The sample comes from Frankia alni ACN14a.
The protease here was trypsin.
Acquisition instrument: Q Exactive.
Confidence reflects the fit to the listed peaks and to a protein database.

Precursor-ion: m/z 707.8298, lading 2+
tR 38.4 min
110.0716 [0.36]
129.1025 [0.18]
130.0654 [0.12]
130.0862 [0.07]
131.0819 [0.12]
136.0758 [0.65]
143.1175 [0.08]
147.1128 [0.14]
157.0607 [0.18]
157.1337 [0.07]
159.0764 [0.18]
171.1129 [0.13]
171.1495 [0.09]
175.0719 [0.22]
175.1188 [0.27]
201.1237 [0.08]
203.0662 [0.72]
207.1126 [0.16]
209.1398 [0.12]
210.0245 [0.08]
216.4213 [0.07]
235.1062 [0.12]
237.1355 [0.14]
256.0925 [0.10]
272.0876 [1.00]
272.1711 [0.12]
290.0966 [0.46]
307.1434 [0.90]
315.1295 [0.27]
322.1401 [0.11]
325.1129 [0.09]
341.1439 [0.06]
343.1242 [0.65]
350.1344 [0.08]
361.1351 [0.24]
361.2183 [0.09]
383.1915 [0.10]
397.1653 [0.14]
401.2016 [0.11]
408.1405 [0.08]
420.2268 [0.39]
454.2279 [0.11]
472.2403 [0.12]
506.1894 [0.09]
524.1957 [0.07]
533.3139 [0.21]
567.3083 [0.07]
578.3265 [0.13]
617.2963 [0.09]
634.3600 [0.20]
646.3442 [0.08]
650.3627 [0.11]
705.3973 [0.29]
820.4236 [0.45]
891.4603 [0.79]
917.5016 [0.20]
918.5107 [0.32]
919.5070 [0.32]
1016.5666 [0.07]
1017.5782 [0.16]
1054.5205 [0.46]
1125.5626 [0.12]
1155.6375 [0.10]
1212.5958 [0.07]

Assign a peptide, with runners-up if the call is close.
SDSAYADATLIC[+57.0215]K
Probability correct: 99%
Other contenders: none found

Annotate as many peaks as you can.
147.1128 = y1, 307.1434 = y2, 420.2268 = y3, 533.3139 = y4, 634.3600 = y5, 705.3973 = y6, 820.4236 = y7, 891.4603 = y8, 1054.5205 = y9, 1125.5626 = y10, 1212.5958 = y11, 203.0662 = b2, 290.0966 = b3, 361.1351 = b4, 524.1957 = b5, 129.1025 = y1-H2O, 130.0862 = y1-NH3, 272.0876 = b3-H2O, 343.1242 = b4-H2O, 506.1894 = b5-H2O, 175.0719 = a2, 131.0819 = internal-SA-CO, 159.0764 = internal-SA, 207.1126 = internal-AY-CO, 235.1062 = internal-AY, 322.1401 = internal-SAY, 350.1344 = internal-YAD, 401.2016 = internal-DATL, 136.0758 = Imm-Y

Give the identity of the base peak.
m/z 272.0876 is b3-H2O: the first 3 residues (SDS), charge 1+ after loss of water.

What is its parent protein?
Uncharacterized protein (FRAAL1216, Q0RRE2), residues 291 to 303.

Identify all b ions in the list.
b2, b3, b4 and b5.

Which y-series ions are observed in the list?
y1, y2, y3, y4, y5, y6, y7, y8, y9, y10 and y11.